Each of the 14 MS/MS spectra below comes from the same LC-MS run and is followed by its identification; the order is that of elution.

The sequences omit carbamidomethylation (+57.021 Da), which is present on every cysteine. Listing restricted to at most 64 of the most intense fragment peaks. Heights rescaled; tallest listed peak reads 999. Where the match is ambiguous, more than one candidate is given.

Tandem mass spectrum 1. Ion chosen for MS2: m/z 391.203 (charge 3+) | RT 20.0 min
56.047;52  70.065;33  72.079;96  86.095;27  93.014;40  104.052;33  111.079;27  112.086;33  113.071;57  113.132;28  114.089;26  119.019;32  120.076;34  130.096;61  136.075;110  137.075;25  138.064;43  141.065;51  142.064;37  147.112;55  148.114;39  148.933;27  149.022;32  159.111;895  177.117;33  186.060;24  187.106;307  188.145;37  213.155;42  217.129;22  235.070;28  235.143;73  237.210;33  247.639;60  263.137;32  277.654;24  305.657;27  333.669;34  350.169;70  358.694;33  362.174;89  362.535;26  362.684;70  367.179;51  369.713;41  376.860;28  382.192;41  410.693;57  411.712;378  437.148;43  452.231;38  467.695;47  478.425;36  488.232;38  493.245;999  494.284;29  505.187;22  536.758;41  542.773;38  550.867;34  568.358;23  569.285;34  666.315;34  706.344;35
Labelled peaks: 494.284 = y3 +YRR, 247.639 = y3^2+, 666.315 = y5 +GD, 333.669 = y5^2+, 362.174 = y6^2+ +G, 411.712 = y7^2+ +V, 493.245 = y8^2+ +Y, 542.773 = y9^2+ +V, 187.106 = b2 +SV, 350.169 = b3 +Y, 159.111 = a2, 235.143 = int VY-28, 263.137 = int VY, 72.079 = imm(V), 112.086 = imm(R-17), 136.075 = imm(Y)
Putative peptide: SVYVGGDYRR
Certainty: fairly high
Mods: none
Formula: C51H78N16O16
Share of listed intensity explained: 65%
Protein: Complex III subunit II (L484_026297, W9RH22)

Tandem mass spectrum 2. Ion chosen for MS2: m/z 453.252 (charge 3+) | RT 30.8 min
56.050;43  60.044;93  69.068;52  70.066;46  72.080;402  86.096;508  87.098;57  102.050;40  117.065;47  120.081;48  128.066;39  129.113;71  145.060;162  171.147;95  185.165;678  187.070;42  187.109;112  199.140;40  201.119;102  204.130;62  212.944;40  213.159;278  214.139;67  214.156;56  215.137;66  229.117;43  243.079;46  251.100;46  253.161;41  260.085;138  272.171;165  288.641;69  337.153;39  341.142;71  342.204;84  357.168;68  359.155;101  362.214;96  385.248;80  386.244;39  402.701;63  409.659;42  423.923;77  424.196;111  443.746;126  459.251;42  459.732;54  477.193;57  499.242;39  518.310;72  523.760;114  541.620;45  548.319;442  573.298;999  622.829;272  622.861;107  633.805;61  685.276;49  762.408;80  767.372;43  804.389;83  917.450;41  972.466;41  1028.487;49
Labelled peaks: 518.310 = y4, 804.389 = y7 +NGD, 402.701 = y7^2+, 459.251 = y8^2+ +L, 523.760 = y9^2+ +E, 573.298 = y10^2+ +V, 622.829 = y11^2+ +V, 213.159 = b2 +IV, 386.244 = y3-18, 185.165 = a2, 229.117 = int VE, 342.204 = int VEL, 72.080 = imm(V), 86.096 = imm(L/I), 129.113 = imm(R), 87.098 = imm(L/I) isotope
Putative peptide: IVVELNGDNTKR
Certainty: high
Mods: none
Formula: C57H100N18O20
Share of listed intensity explained: 51%
Protein: protein disulfide-isomerase (L484_026206, W9R659)

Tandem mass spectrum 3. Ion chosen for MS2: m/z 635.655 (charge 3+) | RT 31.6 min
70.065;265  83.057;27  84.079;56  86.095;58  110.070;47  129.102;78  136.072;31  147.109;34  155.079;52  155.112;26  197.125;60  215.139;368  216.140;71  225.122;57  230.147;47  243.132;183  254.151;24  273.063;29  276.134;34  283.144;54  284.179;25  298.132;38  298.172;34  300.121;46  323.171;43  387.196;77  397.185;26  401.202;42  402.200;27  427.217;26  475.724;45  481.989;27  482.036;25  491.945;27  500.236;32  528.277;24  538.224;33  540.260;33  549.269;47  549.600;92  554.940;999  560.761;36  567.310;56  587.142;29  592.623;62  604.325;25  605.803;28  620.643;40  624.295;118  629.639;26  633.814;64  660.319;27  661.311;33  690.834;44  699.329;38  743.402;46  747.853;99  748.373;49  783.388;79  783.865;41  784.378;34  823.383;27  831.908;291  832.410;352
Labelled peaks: 147.109 = y1 +K, 660.319 = y6, 500.236 = y9^2+ +HTT, 633.814 = y12^2+ +PGL, 690.834 = y13^2+ +N, 747.853 = y14^2+ +N, 783.388 = y15^2+ +A, 831.908 = y16^2+ +P, 554.940 = y16^3+, 243.132 = b2 +EL, 129.102 = y1-18, 230.147 = y2-18, 823.383 = y16-17^2+, 225.122 = b2-18, 215.139 = a2, 629.639 = prec-18^3+, 70.065 = imm(P), 86.095 = imm(L/I), 110.070 = imm(H), 832.410 = y16^2+ isotope
Putative peptide: ELPANNPGLHTTPDEATK
Certainty: fairly high
Mods: none
Formula: C81H129N23O30
Share of listed intensity explained: 63%
Protein: Lactoylglutathione lyase (L484_020618, W9SXH6)

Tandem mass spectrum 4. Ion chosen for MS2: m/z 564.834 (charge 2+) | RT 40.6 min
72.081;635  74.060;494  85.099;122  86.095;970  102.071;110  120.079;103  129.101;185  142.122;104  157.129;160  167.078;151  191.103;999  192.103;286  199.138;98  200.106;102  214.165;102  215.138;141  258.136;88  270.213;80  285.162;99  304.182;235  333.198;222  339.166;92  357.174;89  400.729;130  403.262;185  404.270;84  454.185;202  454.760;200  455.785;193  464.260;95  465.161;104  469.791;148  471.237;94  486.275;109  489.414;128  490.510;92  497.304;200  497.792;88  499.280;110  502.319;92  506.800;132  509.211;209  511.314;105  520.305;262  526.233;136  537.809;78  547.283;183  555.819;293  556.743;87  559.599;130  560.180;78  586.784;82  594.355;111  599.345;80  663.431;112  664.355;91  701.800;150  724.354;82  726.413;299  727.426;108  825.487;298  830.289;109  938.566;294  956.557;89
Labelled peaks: 191.103 = y2 +TA, 304.182 = y3 +L, 403.262 = y4 +V, 502.319 = y5 +V, 499.280 = b5, 726.413 = b8 +GAV, 825.487 = b9 +V, 938.566 = b10 +L, 469.791 = b10^2+, 520.305 = b11^2+ +T, 511.314 = b11-18^2+, 555.819 = prec-18^2+, 215.138 = int LT, 72.081 = imm(V), 74.060 = imm(T), 86.095 = imm(L/I)
Putative peptide: IKEAGGAVVLTA
Certainty: high
Mods: none
Formula: C50H89N13O16
Share of listed intensity explained: 48%
Protein: Large ribosomal subunit protein uL15/eL18 domain-containing protein (L484_000089, W9RTX6)

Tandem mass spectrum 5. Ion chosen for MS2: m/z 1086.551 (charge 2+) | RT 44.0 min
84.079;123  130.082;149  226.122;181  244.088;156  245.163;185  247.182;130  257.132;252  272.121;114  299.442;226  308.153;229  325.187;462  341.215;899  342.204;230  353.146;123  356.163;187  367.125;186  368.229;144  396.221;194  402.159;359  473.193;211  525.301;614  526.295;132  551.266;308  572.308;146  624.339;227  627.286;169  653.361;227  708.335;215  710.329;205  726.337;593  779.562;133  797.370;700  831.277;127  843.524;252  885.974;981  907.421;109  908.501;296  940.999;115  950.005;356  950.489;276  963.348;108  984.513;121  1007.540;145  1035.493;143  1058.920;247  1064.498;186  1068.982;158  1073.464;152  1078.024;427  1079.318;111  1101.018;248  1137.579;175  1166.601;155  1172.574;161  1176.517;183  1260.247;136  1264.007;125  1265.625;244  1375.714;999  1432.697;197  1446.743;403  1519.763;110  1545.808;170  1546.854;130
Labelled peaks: 341.215 = y3 +PPK, 525.301 = y5 +PS, 653.361 = y6 +Q, 908.501 = y9 +PAS, 1375.714 = y13, 1446.743 = y14 +A, 1545.808 = y15 +V, 885.974 = y17^2+ +PQ, 950.005 = y19^2+ +GA, 402.159 = b5, 726.337 = b8 +PQV, 797.370 = b9 +A, 1432.697 = b15, 1519.763 = b16 +S, 940.999 = y19-18^2+, 708.335 = b8-18, 1078.024 = prec-17^2+, 325.187 = int PQV, 396.221 = int APQV, 84.079 = imm(K-17)
Putative peptide: SGEGAPQVAPLEQPASQPSPPK
Certainty: fairly high
Mods: none
Formula: C94H150N26O33
Share of listed intensity explained: 52%

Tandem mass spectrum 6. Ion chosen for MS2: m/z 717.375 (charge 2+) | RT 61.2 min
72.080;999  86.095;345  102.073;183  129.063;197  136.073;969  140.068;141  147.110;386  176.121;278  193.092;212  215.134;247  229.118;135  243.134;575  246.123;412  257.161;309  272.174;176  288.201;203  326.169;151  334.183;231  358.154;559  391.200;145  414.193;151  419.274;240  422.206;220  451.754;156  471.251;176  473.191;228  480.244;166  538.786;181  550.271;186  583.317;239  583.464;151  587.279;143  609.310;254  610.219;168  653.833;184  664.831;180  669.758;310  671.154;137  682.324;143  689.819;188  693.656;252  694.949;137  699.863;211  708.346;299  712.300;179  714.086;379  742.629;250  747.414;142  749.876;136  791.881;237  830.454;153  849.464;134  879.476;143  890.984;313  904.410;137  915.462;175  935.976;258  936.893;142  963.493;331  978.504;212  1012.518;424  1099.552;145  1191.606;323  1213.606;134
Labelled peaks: 288.201 = y2 +LR, 747.414 = y6, 963.493 = y8 +DT, 538.786 = y9^2+ +L, 1191.606 = y10 +D, 243.134 = b2 +LE, 358.154 = b3 +D, 471.251 = b4 +L, 830.454 = y7-18, 86.095 = imm(L/I)
Putative peptide: LEDLDTTNMILR
Certainty: fairly high
Mods: none
Formula: C60H104N16O22S
Share of listed intensity explained: 19%
Protein: ATP-dependent Clp protease proteolytic subunit (L484_024001, W9R0I5)

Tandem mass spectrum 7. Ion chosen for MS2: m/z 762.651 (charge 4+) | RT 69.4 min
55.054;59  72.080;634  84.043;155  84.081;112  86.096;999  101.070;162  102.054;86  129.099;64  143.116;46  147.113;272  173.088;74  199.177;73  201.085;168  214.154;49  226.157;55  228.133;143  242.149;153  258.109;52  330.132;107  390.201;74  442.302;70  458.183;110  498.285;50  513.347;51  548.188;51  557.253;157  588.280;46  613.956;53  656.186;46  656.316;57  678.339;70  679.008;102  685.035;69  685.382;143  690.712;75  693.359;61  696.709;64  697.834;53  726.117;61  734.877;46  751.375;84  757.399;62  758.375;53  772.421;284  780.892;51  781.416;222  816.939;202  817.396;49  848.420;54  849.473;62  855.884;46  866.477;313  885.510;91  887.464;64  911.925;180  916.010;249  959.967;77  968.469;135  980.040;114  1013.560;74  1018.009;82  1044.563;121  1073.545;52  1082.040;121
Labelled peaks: 147.113 = y1 +K, 442.302 = y4 +PVV, 513.347 = y5 +A, 685.382 = y7 +GD, 772.421 = y8 +S, 885.510 = y9 +I, 1013.560 = y10 +Q, 849.473 = b7, 911.925 = b16^2+, 968.469 = b17^2+ +L, 1018.009 = b18^2+ +V, 679.008 = b18^3+, 1082.040 = b19^2+ +Q, 498.285 = y10-18^2+, 780.892 = b14-18^2+, 959.967 = b17-17^2+, 1073.545 = b19-17^2+, 199.177 = a2, 214.154 = int QI-28, 228.133 = int LN, 242.149 = int QI, 72.080 = imm(V), 84.043 = imm(E-18), 84.081 = imm(K-17), 86.096 = imm(L/I), 101.070 = imm(Q), 102.054 = imm(E)
Putative peptide: ILKDEHLPSCALNSDELVQISGDAPVVK
Certainty: fairly high
Mods: only the fixed ones
Formula: C132H219N35O45S
Share of listed intensity explained: 57%
Protein: KH domain-containing protein (L484_013579, W9QPS3)

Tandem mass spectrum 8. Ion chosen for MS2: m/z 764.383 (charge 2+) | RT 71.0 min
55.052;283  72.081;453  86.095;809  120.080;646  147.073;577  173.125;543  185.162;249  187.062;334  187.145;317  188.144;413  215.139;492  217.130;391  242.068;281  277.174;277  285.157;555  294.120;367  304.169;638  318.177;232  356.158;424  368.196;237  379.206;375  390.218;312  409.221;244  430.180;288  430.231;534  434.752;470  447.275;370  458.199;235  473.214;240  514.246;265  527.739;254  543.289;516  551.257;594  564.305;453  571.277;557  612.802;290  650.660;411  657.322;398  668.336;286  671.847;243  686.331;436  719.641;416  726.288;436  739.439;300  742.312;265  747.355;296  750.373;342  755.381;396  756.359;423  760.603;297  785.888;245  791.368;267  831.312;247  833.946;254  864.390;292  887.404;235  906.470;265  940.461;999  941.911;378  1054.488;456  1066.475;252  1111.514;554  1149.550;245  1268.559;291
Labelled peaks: 379.206 = y3 +FGR, 756.359 = y6 +DVY, 940.461 = y8 +PS, 1054.488 = y9 +N, 527.739 = y9^2+, 1111.514 = y10 +G, 612.802 = y11^2+ +L, 686.331 = y12^2+ +F, 304.169 = b3 +VGF, 887.404 = b9, 1149.550 = b11 +VY, 571.277 = b6-17, 668.336 = b7-17, 755.381 = prec-18^2+, 318.177 = int GFL, 72.081 = imm(V), 86.095 = imm(L/I), 120.080 = imm(F)
Putative peptide: VGFLGNPSDVYFGR
Certainty: high
Mods: none
Formula: C71H102N18O20
Share of listed intensity explained: 34%
Protein: glucuronokinase (L484_020582, W9S8V0)

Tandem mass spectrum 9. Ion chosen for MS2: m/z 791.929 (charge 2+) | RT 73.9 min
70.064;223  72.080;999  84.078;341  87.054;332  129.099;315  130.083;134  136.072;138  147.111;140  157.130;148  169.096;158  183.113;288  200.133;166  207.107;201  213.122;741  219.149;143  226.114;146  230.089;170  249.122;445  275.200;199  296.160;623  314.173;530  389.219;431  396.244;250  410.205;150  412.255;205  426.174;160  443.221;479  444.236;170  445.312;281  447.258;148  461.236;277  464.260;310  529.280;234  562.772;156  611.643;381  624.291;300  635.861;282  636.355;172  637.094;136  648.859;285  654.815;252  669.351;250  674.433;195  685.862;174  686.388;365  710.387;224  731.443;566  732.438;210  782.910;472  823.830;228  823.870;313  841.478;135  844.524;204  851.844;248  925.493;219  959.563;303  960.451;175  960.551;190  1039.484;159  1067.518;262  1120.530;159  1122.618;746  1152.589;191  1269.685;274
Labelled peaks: 147.111 = y1 +K, 445.312 = y4 +GLK, 674.433 = y7 +SAA, 731.443 = y8 +G, 844.524 = y9 +L, 959.563 = y10 +D, 1122.618 = y11 +Y, 1269.685 = y12 +F, 685.862 = y13^2+ +T, 213.122 = b2 +(ac)-AV, 314.173 = b3 +T, 461.236 = b4 +F, 624.291 = b5 +Y, 1067.518 = b10, 296.160 = b3-18, 443.221 = b4-18, 1120.530 = b11-18, 782.910 = prec-18^2+, 249.122 = int TF, 72.080 = imm(V)
Putative peptide: (ac)-AVTFYDLGSAAGLKK
Certainty: high
Mods: acetylation on the N-terminus
Formula: C73H115N17O22
Share of listed intensity explained: 46%
Protein: Elongation factor 1-delta (L484_005497, W9RY62)

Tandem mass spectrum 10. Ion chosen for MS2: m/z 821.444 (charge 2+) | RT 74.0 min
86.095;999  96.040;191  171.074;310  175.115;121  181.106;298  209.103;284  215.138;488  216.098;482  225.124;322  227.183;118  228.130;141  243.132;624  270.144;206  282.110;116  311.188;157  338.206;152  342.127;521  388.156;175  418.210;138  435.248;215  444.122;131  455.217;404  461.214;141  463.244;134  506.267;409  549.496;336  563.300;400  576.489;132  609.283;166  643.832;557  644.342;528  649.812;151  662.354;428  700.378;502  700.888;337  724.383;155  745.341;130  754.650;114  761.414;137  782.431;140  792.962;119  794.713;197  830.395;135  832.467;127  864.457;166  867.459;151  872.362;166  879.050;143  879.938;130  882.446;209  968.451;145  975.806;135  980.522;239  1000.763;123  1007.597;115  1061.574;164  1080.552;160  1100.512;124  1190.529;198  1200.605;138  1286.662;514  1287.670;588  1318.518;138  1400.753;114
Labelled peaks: 175.115 = y1 +R, 506.267 = y4 +APY, 662.354 = y6 +VG, 761.414 = y7 +V, 832.467 = y8 +A, 1286.662 = y12, 643.832 = y12^2+, 700.378 = y13^2+ +L, 243.132 = b2 +EI, 980.522 = b9, 418.210 = y3-17, 225.124 = b2-18, 338.206 = b3-18, 1061.574 = b10-18, 215.138 = a2, 342.127 = int PED, 86.095 = imm(L/I), 1287.670 = y12 isotope
Putative peptide: EILPEDLAVVGAPYR
Certainty: fairly high
Mods: none
Formula: C75H120N18O23
Share of listed intensity explained: 44%
Protein: cysteine dioxygenase (L484_001946, W9SHQ8)

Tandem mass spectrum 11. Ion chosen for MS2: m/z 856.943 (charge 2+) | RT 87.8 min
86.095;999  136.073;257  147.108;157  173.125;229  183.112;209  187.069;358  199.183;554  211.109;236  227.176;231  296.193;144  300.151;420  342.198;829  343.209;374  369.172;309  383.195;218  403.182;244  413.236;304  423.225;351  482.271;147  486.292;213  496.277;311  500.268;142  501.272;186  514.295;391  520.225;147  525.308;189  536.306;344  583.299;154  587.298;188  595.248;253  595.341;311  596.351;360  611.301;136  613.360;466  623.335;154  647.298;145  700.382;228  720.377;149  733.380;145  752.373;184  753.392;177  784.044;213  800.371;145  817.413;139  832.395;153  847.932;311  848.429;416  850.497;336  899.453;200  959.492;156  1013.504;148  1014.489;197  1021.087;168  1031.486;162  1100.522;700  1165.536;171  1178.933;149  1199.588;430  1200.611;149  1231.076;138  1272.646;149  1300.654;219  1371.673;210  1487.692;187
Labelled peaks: 423.225 = y3 +FEK, 536.306 = y4 +I, 623.335 = y5 +S, 752.373 = y6 +E, 899.453 = y7 +F, 1013.504 = y8 +N, 1100.522 = y9 +S, 1199.588 = y10 +V, 1300.654 = y11 +T, 1371.673 = y12 +A, 227.176 = b2 +LL, 342.198 = b3 +D, 413.236 = b4 +A, 514.295 = b5 +T, 613.360 = b6 +V, 700.382 = b7 +S, 496.277 = b5-18, 595.341 = b6-18, 1272.646 = b12-18, 199.183 = a2, 486.292 = a5, 847.932 = prec-18^2+, 848.429 = prec-17^2+, 86.095 = imm(L/I)
Putative peptide: LLDATVSNFESIFEK
Certainty: high
Mods: none
Formula: C78H121N17O26
Share of listed intensity explained: 52%
Protein: Thioredoxin-like protein Clot (L484_013059, W9QYW1)

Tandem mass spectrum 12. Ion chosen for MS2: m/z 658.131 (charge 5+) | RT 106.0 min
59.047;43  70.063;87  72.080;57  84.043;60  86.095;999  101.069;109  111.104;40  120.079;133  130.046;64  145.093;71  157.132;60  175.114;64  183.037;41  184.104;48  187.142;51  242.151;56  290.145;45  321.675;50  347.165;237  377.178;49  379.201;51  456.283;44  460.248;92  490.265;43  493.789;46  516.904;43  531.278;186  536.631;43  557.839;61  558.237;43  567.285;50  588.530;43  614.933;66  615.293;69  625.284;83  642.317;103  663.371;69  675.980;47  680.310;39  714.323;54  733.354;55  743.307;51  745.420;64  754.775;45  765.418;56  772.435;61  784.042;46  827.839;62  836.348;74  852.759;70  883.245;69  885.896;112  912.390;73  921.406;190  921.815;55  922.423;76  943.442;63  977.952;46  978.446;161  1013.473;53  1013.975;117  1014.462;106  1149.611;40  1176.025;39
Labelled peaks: 290.145 = y2 +DR, 347.165 = y3 +G, 460.248 = y4 +L, 531.278 = y5 +A, 772.435 = y7 +LQ, 714.323 = b13^2+, 836.348 = b15^2+ +ED, 885.896 = b16^2+ +V, 921.406 = b17^2+ +A, 977.952 = b18^2+ +L, 1013.473 = b19^2+ +A, 675.980 = b19^3+, 642.317 = y6-17, 827.839 = b15-17^2+, 912.390 = b17-18^2+, 1176.025 = b23-17^2+, 242.151 = int LQ, 72.080 = imm(V), 86.095 = imm(L/I), 101.069 = imm(Q), 120.079 = imm(F), 1013.975 = b19^2+ isotope
Putative peptide: ATGDIHIDDHHTNEDVALAIGTAFLQALGDR
Certainty: fairly high
Mods: none
Formula: C141H220N42O49
Share of listed intensity explained: 54%
Protein: Imidazoleglycerol-phosphate dehydratase (L484_004457, W9QM52)

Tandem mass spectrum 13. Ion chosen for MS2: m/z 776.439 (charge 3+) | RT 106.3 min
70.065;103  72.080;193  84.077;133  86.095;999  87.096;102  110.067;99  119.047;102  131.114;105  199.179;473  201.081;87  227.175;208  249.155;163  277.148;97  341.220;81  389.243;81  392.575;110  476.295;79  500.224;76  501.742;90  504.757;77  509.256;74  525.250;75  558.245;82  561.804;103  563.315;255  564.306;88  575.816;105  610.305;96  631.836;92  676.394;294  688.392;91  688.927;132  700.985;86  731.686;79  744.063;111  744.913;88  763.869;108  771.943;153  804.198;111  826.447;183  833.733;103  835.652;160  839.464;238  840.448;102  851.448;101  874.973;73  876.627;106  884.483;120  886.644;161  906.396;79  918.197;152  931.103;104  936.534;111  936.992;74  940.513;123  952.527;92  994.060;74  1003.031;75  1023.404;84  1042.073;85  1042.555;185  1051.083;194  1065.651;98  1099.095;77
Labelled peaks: 563.315 = y5, 676.394 = y6 +L, 839.464 = y7 +Y, 952.527 = y8 +L, 1065.651 = y9 +L, 936.534 = y16^2+, 994.060 = y17^2+ +D, 1051.083 = y18^2+ +N, 227.175 = b2 +LL, 341.220 = b3 +N, 631.836 = b11^2+, 688.392 = b12^2+ +L, 744.913 = b13^2+ +L, 826.447 = b14^2+ +Y, 1042.073 = y18-18^2+, 1042.555 = y18-17^2+, 1099.095 = y19-17^2+, 199.179 = a2, 86.095 = imm(L/I), 87.096 = imm(L/I) isotope
Putative peptide: LLNDSLQDHLLLLYLSSITR
Certainty: fairly high
Mods: none
Formula: C105H175N27O32
Share of listed intensity explained: 47%
Protein: EIF3F/CSN6-like C-terminal domain-containing protein (L484_026378, W9QY95)

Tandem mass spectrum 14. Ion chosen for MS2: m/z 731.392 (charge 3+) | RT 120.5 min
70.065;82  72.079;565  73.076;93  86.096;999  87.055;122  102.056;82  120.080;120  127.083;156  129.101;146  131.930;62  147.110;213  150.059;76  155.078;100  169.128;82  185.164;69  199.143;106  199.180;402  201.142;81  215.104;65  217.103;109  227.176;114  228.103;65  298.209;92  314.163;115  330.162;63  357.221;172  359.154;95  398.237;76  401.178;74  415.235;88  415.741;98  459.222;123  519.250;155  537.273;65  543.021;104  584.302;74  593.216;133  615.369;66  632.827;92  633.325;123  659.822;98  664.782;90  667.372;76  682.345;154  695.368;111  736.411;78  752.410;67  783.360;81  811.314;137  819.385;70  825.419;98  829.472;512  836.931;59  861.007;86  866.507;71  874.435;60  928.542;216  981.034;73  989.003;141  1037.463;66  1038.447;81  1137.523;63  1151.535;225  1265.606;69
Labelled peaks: 147.110 = y1 +K, 615.369 = y6, 829.472 = y8 +VD, 415.235 = y8^2+, 928.542 = y9 +V, 227.176 = b2 +LI, 298.209 = b3 +A, 819.385 = b8, 1151.535 = b11 +FAN, 129.101 = y1-18, 752.410 = y14-17^2+, 199.180 = a2, 199.143 = int VV, 215.104 = int VD, 398.237 = int ANLV, 72.079 = imm(V), 86.096 = imm(L/I), 87.055 = imm(N), 120.080 = imm(F)
Putative peptide: LIAGDSDFFANLVVDAVQAVK
Certainty: fairly high
Mods: none
Formula: C100H158N24O31
Share of listed intensity explained: 50%
Protein: T-complex protein 1 subunit alpha (L484_021782, W9R3R8)

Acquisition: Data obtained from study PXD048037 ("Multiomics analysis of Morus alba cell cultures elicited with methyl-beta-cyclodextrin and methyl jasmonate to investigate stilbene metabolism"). Derived from Morus alba. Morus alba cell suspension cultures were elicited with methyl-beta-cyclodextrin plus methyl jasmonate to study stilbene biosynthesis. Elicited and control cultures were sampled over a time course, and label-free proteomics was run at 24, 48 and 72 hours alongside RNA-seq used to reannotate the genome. Conditions of this sample: material: suspension culture cells; extract: total protein, phenol extraction, tryptic digest. The digestion used trypsin. Peptides were fragmented with CID and the spectra were recorded on 6550 iFunnel Q-TOF LC/MS.